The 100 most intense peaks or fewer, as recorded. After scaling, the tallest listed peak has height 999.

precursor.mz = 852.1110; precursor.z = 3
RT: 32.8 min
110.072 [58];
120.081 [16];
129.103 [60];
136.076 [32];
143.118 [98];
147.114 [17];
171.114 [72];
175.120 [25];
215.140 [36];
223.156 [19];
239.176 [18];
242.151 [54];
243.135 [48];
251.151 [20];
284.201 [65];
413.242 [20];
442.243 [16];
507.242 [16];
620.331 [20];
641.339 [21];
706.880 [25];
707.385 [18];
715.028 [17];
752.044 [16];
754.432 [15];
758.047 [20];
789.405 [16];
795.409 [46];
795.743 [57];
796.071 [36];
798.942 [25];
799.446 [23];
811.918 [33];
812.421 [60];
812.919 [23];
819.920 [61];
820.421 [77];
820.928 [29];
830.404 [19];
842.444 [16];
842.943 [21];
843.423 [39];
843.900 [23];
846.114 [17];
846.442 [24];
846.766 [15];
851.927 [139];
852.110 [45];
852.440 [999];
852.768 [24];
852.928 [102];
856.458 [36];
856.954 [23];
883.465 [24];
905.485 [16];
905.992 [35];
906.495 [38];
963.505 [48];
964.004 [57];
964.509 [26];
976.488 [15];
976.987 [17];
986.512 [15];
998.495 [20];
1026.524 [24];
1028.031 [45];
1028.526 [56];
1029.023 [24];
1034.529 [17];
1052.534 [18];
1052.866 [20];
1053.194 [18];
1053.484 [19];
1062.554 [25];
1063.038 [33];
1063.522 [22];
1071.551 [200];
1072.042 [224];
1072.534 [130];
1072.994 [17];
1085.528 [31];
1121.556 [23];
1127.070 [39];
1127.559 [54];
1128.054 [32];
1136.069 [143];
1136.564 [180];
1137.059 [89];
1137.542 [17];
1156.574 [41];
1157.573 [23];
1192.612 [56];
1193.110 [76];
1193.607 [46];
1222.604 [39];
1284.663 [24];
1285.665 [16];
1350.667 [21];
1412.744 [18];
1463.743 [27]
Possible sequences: {"GLLESEDVDAIKKASDELAQASHK": "very strong, 99%"}
Monoisotopic mass: 2553.2922 Da | Explained intensity: 46% | Backbone bonds with an ion: 19 of 23 | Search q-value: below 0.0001 | Source protein: Chaperone protein DnaK (dnaK, Q72DW8) | Species: Nitratidesulfovibrio vulgaris | Precursor neutral mass: 2553.311 Da
Peaks accounted for:
110.072 immonium H
129.103 y1-H2O
143.118 a2
147.114 y1
171.114 b2
215.140 int LE-CO
243.135 int LE
284.201 b3
413.242 b4
442.243 y4
641.339 y6
706.880 y13++
707.385 y13++ isotope
754.432 y7
795.409 y22+++
795.743 y22+++ isotope
796.071 y22+++ 2nd isotope
798.942 y15++
799.446 y15++ isotope
843.423 b8
846.114 parent-H2O+++
846.442 parent-H2O+++ isotope
852.110 parent+++
856.458 y16++
856.954 y16++ isotope
883.465 y8
905.992 y17++
906.495 y17++ isotope
963.505 y18++
964.004 y18++ isotope
964.509 y18++ 2nd isotope
998.495 y9
1028.031 y19++
1028.526 y19++ isotope
1029.023 y19++ 2nd isotope
1062.554 y20-H2O++
1063.038 y20-NH3++
1071.551 y20++
1085.528 y10
1127.070 b22-H2O++
1136.069 b22++
1136.564 b22++ isotope
1137.059 b22++ 2nd isotope
1156.574 y11
1157.573 y11 isotope
1192.612 y22++
1193.110 y22++ isotope
1193.607 y22++ 2nd isotope
1284.663 y12
1285.665 y12 isotope
1412.744 y13

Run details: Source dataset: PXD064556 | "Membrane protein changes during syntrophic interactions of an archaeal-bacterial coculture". Species in the dataset: Nitratidesulfovibrio vulgaris str. Hildenborough and Methanococcus maripaludis S2. Sample details: material: whole cells; medium: CCMA medium, anaerobic, 37 °C; time: stationary phase. The peptides come from proteins digested with trypsin. Tandem mass spectra were obtained on Orbitrap Exploris 480 by means of HCD fragmentation.